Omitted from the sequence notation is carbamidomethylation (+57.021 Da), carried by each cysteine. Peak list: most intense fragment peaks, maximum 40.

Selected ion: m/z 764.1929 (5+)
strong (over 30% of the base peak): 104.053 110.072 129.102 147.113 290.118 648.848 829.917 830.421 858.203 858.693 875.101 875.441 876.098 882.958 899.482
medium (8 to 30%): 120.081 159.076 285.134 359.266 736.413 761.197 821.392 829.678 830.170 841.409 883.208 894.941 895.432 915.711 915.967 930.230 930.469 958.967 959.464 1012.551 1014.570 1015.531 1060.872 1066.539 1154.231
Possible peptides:
#1 TGMVIHQVEAKPSVYFIKFDDDFHIYVYDLVK	strong
Elemental formula: C181H266N40O49S | Cleavages seen: 15 of 31 | Observed mass: 3815.928 Da
Labelled peaks:
104.05	imm. M
110.07	imm. H
120.08	imm. F
129.10	y(1)-H2O
147.11	y(1)
159.08	b(2)
285.13	int(FH)
290.12	b(3)
359.27	y(3)
648.85	y(10)^2+
736.41	y(6)
821.39	y(13)^2+
875.10	y(21)^3+
875.44	y(21)^3+ iso1
894.94	y(14)^2+
899.48	y(7)
958.97	y(15)^2+
1012.55	y(8)
1015.53	y(16)^2+
1060.87	b(27)^3+
1066.54	b(10)

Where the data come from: Origin (species): Homo sapiens. Recorded for this sample: strain: HEK293; material: cells; extract: anti-FLAG immunoprecipitate. The sample was digested using trypsin. The experiment used HCD for fragmentation.